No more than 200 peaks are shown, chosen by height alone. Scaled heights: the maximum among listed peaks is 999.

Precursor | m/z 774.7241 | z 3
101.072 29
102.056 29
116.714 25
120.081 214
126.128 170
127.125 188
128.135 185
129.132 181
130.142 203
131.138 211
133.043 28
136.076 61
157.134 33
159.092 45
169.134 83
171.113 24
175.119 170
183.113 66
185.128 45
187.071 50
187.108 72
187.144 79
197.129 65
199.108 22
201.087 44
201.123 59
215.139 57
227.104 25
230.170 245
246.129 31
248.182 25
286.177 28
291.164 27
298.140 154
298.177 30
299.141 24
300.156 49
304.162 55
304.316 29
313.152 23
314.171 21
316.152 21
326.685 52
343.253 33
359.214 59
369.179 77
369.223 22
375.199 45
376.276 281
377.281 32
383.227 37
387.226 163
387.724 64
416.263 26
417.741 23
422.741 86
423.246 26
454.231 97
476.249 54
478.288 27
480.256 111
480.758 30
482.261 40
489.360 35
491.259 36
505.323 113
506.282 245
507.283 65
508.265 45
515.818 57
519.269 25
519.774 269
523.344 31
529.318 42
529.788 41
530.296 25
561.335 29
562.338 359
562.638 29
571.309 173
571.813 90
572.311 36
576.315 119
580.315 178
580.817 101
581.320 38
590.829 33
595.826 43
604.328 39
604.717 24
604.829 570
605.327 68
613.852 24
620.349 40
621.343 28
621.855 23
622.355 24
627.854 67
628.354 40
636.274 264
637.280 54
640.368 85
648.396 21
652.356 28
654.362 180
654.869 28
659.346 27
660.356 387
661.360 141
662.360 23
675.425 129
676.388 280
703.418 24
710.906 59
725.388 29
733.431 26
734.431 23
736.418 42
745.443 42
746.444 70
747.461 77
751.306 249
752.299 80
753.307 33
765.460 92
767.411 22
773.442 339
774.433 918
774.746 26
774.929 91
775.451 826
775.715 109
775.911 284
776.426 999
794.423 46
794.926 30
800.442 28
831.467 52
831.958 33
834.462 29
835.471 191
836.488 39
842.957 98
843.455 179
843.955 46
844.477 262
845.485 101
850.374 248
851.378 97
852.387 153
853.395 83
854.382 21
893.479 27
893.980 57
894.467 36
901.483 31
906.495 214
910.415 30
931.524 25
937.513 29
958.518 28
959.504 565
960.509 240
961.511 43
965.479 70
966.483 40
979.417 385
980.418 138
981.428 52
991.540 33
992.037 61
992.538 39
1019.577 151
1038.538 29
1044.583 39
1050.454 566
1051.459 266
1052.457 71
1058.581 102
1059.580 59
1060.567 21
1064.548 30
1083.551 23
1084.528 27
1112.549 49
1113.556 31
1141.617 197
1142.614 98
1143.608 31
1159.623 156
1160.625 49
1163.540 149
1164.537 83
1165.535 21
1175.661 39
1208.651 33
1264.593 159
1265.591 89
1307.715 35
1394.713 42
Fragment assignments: 1050.45 y9 | 959.50 b7 | 660.36 b4 | 979.42 y8 | 1051.46 y9 isotope | 636.27 y5 | 844.48 b6 | 751.31 y6 | 850.37 y7 | 230.17 whole tag | 506.28 b2 | 960.51 b7 isotope | 120.08 F immonium | 131.14 reporter ion | 130.14 reporter ion | 1141.62 b9-H2O | 127.13 reporter ion | 128.14 reporter ion | 129.13 reporter ion | 175.12 y1 | 126.13 reporter ion | 1264.59 y11 | 1159.62 b9 | 298.14 int DVT-H2O | 1163.54 y10 | 661.36 b4 isotope | 980.42 y8 isotope | 1058.58 b8 | 845.49 b6 isotope | 1142.61 b9-H2O isotope | 454.23 int PGLAD | 851.38 y7 isotope | 1265.59 y11 isotope | 1164.54 y10 isotope | 1052.46 y9 2nd isotope | 507.28 b2 isotope | 359.21 b1 | 1059.58 b8 isotope | 304.16 y2 | 476.25 y4 | 637.28 y5 isotope | 981.43 y8 2nd isotope | 1160.63 b9 isotope | 300.16 int LAD | 375.20 y3 | 961.51 b7 2nd isotope | 1143.61 b9-H2O 2nd isotope | 102.06 E immonium | 133.04 C(cam) immonium | 286.18 int TIA | 478.29 a2 | 299.14 int DVT-H2O isotope | 662.36 b4 2nd isotope | 1165.54 y10 2nd isotope | 314.17 int IAE | 316.15 int DVT
Peptide call: (+229.16)-EFPGLADVTIAEVDC(+57.02)TAER
Estimated confidence: almost certain, 99%
Modifications: a TMT 6/10/11-plex tag on the N-terminus and carbamidomethylation on C15
Elemental formula: C97[13C]4H161N24[15N]O35S
Precursor mass error: +4.0 ppm
Matched intensity: 40%
Protein match: protein disulfide-isomerase (Txndc5, A0ABK0M279)
Protein positions: 367-385
Measured neutral mass: 2321.150 Da
Residues whose order the peaks leave open: P3-G4, L5-A6

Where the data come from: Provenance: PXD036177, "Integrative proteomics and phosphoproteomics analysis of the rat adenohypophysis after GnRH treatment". The sample was prepared from Rattus norvegicus. The digest was prepared with trypsin. Precursors were fragmented using HCD; instrument: Q Exactive HF.